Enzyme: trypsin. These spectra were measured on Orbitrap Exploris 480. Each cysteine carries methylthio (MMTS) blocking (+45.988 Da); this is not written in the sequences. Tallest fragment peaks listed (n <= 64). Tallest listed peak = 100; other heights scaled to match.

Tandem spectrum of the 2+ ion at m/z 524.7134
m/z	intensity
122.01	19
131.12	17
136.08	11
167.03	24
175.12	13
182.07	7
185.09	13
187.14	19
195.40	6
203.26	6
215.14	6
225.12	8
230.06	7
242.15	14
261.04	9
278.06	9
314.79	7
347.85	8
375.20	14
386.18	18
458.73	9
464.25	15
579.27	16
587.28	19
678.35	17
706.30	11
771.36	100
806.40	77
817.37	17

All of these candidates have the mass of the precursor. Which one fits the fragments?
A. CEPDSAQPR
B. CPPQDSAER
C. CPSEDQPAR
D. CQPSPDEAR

The answer is D. Matched fragment ions of the b and y series: 1 for A, 2 for B, 1 for C and 6 for D.

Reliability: firm
Peak identities: a1 = 122.01 | y1 = 175.12 | b2-NH3 = 261.04 | b2 = 278.06 | y3 = 375.20 | y7^2 = 386.18 | y5 = 587.28 | y7 = 771.36